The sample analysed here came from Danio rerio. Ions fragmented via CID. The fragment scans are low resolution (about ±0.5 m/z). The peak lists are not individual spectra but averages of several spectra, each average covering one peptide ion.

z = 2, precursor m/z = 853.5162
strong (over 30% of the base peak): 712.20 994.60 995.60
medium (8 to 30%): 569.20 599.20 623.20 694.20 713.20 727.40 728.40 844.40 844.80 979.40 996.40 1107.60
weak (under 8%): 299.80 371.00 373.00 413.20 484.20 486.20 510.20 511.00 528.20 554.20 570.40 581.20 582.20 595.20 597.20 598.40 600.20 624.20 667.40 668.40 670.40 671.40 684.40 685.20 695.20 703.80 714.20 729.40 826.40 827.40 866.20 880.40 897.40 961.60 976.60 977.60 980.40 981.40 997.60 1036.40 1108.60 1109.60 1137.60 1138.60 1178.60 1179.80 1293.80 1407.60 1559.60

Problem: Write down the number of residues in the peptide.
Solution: Residues: 16.

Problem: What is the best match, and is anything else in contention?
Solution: WLLDALPAVGTPVIIK
Assignment confidence: near certain

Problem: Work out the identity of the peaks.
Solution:
413.20	b3
510.20	b4-H2O
528.20	b4
569.20	y5
581.20	b5-H2O
599.20	b5
600.20	b5 13C
670.40	y6
671.40	y6 13C
684.40	a6
694.20	b6-H2O
695.20	b6-H2O 13C
703.80	y14++
712.20	b6
713.20	b6 13C
727.40	y7
728.40	y7 13C
826.40	y8
827.40	y8 13C
844.40	prec-H2O++
897.40	y9
976.60	y10-H2O
977.60	y10-H2O 13C
979.40	b9
980.40	b9 13C
994.60	y10
995.60	y10 13C
1036.40	b10
1107.60	y11
1108.60	y11 13C
1137.60	b11
1138.60	b11 13C
1178.60	y12
1293.80	y13

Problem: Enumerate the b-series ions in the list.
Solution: b3, b4, b5, b6, b9, b10 and b11.

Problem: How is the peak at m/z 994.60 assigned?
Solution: The signal at m/z 994.60 is annotated y10: the last 10 residues (PAVGTPVIIK), charge 1+.